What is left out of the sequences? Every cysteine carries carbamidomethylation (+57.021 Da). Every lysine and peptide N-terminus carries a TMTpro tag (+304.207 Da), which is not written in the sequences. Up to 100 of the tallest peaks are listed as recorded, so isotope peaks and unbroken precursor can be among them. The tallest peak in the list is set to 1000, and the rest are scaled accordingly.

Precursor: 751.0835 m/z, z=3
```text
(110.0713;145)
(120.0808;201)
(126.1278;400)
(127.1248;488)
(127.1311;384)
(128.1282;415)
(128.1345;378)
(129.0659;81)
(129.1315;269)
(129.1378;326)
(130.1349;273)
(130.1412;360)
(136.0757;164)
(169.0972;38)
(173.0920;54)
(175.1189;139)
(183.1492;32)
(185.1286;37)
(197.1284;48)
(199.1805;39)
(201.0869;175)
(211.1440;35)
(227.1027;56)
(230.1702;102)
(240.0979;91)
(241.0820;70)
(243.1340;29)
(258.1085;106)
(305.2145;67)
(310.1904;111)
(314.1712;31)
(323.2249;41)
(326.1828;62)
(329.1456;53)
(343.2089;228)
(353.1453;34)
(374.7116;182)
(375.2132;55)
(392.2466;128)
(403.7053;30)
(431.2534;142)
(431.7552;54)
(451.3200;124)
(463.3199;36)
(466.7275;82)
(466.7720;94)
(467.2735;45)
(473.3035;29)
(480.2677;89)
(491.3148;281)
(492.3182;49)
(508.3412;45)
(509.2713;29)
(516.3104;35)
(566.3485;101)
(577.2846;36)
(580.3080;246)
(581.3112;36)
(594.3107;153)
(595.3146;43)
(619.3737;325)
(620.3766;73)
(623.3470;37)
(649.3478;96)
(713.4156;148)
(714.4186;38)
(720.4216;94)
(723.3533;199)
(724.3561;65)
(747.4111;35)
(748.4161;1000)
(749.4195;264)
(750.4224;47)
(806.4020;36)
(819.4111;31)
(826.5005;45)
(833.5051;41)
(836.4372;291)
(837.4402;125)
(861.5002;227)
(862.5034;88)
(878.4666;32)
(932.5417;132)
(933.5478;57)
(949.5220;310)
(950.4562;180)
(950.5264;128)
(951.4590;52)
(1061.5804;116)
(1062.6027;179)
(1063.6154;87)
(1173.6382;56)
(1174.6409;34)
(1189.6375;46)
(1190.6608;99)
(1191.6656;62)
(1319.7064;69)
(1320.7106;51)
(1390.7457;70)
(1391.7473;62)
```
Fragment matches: y(1) +R 175.1189, y(3) +PA 343.2089, y(4) +H 480.2677, y(5) +N 594.3107, y(6) +E 723.3533, y(7) +L 836.4372, y(8) +L 949.5220, y(9) +L 1062.6027, y(10) +Q 1190.6608, y(11) +E 1319.7064, y(12) +A 1390.7457, b(1) +S 392.2466, b(2) +V 491.3148, b(3) +Q 619.3737, b(4) +E 748.4161, b(5) +I 861.5002, b(6) +A 932.5417, b(7) +E 1061.5804, b(8) +Q 1189.6375, y(3)-NH3 326.1828, y(5)-NH3 577.2846, y(7)-NH3 819.4111, y(10)-NH3 1173.6382, b(2)-H2O 473.3035, a(2) 463.3199, a(4) 720.4216, a(5) 833.5051, int(PA) 169.0972, int(AE-CO) 173.0920, int(IA) 185.1286, int(AE) 201.0869, int(QE-H2O) 240.0979, int(EI) 243.1340, int(QE) 258.1085, int(EIA) 314.1712, int(AEQ) 329.1456, immonium H 110.0713, cleaved tag 305.2145, tag reporter 126.1278, tag reporter 127.1248, tag reporter 127.1311, tag reporter 128.1282, tag reporter 128.1345, tag reporter 129.1315, tag reporter 129.1378, tag reporter 130.1349, tag reporter 130.1412, b(2) isotope 492.3182, y(5) isotope 595.3146, b(3) isotope 620.3766, y(6) isotope 724.3561, b(4) isotope 749.4195, b(4) 2nd isotope 750.4224, y(7) isotope 837.4402, b(5) isotope 862.5034, b(6) isotope 933.5478, y(8) isotope 950.5264, y(9) isotope 1063.6154, y(10)-NH3 isotope 1174.6409, y(10) isotope 1191.6656, y(11) isotope 1320.7106, y(12) isotope 1391.7473
Possible identities:
- SVQEIAEQLLLENHPAR, probability 0.99
Theoretical neutral mass: 2250.2293 Da
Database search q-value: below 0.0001
Measured neutral mass: 2250.229 Da
Order taken from the database: P15-A16

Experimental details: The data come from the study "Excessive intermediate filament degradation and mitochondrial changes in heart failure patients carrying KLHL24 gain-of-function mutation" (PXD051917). The sample comes from Homo sapiens. Protease: trypsin. Fragmentation: HCD; instrument: Orbitrap Exploris 480.